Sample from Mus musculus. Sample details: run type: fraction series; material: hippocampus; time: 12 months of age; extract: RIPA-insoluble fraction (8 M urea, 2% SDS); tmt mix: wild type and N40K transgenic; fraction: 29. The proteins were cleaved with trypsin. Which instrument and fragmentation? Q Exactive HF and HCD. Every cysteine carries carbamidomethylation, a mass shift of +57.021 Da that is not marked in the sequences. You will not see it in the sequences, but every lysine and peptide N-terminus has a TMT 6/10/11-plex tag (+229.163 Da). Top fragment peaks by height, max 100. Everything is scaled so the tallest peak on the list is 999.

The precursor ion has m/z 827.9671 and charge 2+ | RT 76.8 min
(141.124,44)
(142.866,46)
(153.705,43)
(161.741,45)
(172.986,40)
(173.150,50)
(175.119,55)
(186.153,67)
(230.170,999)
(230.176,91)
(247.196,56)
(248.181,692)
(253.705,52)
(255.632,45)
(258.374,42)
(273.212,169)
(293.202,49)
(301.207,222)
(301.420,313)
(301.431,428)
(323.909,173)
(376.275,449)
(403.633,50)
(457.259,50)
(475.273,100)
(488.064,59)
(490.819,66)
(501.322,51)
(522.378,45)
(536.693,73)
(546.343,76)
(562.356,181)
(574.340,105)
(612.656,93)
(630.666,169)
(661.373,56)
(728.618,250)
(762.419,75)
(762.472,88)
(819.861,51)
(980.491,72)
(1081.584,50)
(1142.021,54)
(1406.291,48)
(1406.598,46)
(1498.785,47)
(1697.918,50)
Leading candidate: ASSVSTMSLWK
Confidence: 99%
Modified residues: only the fixed ones
Monoisotopic mass: 1653.9166 Da
Intensity explained: 44%
Organism: Mus musculus
Stretches of unproven order: none
Ions assigned: 376.275 [y1] | 562.356 [y2] | 762.472 [y4] | 1081.584 [y7] | 301.207 [b1] | 475.273 [b3] | 574.340 [b4] | 661.373 [b5] | 762.419 [b6] | 980.491 [b8] | 457.259 [b3-H2O] | 273.212 [a1] | 546.343 [a4] | 230.170 [whole tag]